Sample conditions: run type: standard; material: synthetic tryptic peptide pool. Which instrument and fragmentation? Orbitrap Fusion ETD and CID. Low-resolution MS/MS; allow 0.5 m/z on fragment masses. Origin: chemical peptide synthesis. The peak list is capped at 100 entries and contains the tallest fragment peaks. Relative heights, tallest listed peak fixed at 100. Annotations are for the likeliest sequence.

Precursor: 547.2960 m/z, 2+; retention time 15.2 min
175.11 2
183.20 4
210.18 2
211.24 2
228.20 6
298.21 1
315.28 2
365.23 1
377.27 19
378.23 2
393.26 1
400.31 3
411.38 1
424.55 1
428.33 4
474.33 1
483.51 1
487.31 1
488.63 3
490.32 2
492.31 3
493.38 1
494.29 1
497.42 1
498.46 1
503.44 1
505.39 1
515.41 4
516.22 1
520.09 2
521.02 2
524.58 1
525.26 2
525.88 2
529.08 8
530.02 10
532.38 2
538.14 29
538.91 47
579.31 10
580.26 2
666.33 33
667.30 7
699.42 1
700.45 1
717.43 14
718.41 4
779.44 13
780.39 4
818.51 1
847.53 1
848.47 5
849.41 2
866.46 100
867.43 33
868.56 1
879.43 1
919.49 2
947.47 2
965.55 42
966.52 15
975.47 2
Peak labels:
mz,ion
211.24,b2-NH3
228.20,b2
377.27,y3
378.23,y3 13C
400.31,a4
428.33,b4
492.31,y4
493.38,y4 13C
515.41,b5
516.22,b5 13C
538.14,prec-H2O++
579.31,y5
580.26,y5 13C
666.33,y6
667.30,y6 13C
717.43,b7
718.41,b7 13C
779.44,y7
780.39,y7 13C
848.47,y8-H2O
866.46,y8
867.43,y8 13C
965.55,y9
966.52,y9 13C
Best hit: KVSLSSDTTR
Confidence: 99%
PTMs: none; Molecular formula: C44H80N14O18; Precursor mass error: -0.0 ppm; Intensity explained: 75%; Bonds covered: 7 of 9; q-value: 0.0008; Residues whose order the peaks leave open: T8-R10